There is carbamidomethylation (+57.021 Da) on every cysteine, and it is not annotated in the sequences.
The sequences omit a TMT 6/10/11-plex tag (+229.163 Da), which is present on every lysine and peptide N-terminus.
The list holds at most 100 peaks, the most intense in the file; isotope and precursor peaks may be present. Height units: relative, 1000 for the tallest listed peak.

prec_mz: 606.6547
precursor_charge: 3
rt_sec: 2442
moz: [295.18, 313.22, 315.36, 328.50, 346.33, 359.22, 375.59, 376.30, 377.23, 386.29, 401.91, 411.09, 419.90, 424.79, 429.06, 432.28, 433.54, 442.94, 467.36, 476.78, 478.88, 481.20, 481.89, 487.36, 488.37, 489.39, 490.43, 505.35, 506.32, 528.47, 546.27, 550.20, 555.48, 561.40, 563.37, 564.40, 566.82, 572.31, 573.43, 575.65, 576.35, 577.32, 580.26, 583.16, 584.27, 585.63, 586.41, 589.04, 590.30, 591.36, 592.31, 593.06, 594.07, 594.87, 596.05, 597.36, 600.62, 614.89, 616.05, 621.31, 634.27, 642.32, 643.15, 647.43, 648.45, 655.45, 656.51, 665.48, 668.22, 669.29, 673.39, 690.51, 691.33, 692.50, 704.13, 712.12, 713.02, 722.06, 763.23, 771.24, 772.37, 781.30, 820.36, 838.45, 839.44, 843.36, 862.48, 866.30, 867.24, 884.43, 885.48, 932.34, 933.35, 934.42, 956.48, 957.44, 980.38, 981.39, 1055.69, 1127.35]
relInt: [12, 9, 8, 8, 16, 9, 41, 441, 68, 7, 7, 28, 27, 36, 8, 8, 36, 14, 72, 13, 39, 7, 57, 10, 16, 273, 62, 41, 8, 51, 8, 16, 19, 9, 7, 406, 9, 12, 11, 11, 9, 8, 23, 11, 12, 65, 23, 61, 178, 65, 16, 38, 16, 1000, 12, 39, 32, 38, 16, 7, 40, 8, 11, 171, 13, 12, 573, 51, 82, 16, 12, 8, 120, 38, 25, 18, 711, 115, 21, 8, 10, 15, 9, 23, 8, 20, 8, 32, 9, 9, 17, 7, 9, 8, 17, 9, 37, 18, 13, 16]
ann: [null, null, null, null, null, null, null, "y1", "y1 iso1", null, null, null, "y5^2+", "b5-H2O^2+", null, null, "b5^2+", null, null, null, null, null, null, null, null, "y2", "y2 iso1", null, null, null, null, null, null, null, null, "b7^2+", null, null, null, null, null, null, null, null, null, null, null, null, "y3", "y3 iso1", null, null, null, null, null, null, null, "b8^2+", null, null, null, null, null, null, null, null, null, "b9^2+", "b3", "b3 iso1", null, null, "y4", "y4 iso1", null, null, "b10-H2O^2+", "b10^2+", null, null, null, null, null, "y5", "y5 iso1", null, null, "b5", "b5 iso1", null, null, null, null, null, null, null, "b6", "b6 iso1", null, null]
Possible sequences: {"DYCPTNFTTLK": "99%"}
Calculated mass: 1816.9435 Da; Precursor error: -0.7 ppm; Bonds covered: 7 of 10; Protein match: SH3 domain-binding protein 4 (SH3BP4, Q9P0V3); Residues: 65-75; Organism: Homo sapiens; Measured neutral mass: 1816.942 Da; Order not shown by the fragments: D1-C3, P4-T5

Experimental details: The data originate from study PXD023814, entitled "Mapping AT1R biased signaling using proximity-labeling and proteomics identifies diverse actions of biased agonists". Sample origin: Homo sapiens. Sample conditions: material: cells (streptavidin-enriched proximity-labeled proteins); genotype: doxycycline-inducible AT1R-APEX overexpression; extract: biotin-streptavidin enrichment; method: TMT multiplexed labeling, Orbitrap. Protease: trypsin. Peptides were fragmented with CID. Fragment masses are of low resolution, good to about 0.5 m/z.